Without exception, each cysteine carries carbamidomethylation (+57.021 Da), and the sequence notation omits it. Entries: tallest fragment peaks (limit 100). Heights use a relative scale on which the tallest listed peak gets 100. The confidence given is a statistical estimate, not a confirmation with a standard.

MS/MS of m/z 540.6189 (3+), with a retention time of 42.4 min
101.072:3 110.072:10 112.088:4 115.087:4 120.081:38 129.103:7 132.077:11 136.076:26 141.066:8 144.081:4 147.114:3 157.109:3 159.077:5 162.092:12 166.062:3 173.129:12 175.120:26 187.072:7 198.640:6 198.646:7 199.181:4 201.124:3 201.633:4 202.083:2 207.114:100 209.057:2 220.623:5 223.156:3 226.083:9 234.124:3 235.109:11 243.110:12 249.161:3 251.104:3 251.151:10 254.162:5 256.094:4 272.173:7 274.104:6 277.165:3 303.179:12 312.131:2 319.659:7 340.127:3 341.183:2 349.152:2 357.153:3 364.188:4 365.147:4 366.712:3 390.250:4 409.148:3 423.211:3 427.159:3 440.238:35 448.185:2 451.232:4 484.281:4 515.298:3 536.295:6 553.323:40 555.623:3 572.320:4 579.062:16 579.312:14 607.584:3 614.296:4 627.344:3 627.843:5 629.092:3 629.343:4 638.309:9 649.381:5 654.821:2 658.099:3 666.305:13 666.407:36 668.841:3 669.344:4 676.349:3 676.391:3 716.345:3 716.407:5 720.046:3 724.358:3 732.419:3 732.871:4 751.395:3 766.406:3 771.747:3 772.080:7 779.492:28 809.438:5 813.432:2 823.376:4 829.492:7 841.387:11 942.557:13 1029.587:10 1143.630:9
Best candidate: SFNQNSYLIIHQR (0.99)
PTMs: none
Calculated monoisotopic mass: 1618.8216 Da
Mass error: +8.2 ppm
Intensity explained: 59%
Bond coverage: 11 of 12
Taxon: Homo sapiens
Assignments: 101.072 (imm(Q)), 110.072 (imm(H)), 112.088 (imm(R-NH3)), 120.081 (imm(F)), 136.076 (imm(Y)), 157.109 (y1-H2O+), 175.120 (y1+), 202.083 (int NS), 207.114 (a2+), 220.623 (y3++), 223.156 (int IH-CO), 235.109 (b2+), 243.110 (int NQ), 251.104 (int SY), 251.151 (int IH), 277.165 (y4++), 303.179 (y2+), 349.152 (b3+), 357.153 (int NQN), 364.188 (int SYL), 365.147 (int NSY), 390.250 (y6++), 423.211 (y3-NH3+), 440.238 (y3+), 515.298 (y8++), 536.295 (y4-NH3+), 553.323 (y4+), 572.320 (y9++), 627.344 (y10-H2O++), 649.381 (y5-NH3+), 666.407 (y5+), 779.492 (y6+), 942.557 (y7+), 1029.587 (y8+), 1143.630 (y9+)

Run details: The sample was taken from Homo sapiens. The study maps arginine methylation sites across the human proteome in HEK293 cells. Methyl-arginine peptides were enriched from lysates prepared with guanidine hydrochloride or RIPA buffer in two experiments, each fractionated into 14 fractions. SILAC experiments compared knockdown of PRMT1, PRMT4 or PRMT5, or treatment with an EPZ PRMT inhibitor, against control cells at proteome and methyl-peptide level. Recorded for this sample: strain: HEK293; material: cells; fraction: 13. Proteolysis: trypsin. Fragmentation technique: HCD.